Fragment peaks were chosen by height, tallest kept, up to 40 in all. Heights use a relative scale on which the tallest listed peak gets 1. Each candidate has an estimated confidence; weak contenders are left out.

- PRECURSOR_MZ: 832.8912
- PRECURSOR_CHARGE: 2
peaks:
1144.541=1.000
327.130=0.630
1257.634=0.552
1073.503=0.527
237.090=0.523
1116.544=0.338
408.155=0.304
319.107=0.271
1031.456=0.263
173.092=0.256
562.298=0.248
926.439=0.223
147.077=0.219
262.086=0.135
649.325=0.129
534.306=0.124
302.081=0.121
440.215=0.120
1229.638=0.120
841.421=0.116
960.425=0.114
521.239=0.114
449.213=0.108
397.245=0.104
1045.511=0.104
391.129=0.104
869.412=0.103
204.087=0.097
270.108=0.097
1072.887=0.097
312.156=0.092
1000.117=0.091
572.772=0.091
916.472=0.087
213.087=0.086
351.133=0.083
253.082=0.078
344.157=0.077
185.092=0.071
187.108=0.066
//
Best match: LPDVHSGYGFAIGNM[Oxidation]A - 99%
Elemental formula: C74H109N19O23S; Explained intensity: 73%; Bond coverage: 9 of 15; Source protein: RNA-splicing ligase RtcB homolog (Rtcb, Q99LF4); Location: 85-100; Order taken from the database: L1-H5, G7-Y8, M15-A16
Ions assigned:
* 1144.54 = b11
* 1257.63 = b12
* 1073.50 = b10
* 237.09 = y2
* 1116.54 = a11
* 408.16 = y4
* 319.11 = internal GNM[Oxidation]
* 173.09 = y2-64
* 562.30 = b5
* 926.44 = b9
* 262.09 = internal NM[Oxidation]
* 649.33 = b6
* 534.31 = a5
* 1229.64 = a12
* 841.42 = a8
* 521.24 = y5
* 449.21 = internal PDVH
* 1045.51 = a10
* 391.13 = y4-17
* 869.41 = b8
* 312.16 = internal PDV
* 572.77 = b11(2+)
* 213.09 = internal PD
* 351.13 = y3
* 344.16 = y4-64
* 185.09 = internal PD-28

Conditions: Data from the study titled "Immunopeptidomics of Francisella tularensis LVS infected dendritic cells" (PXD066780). The workflow contained no protease digestion step. Acquisition instrument: Q Exactive.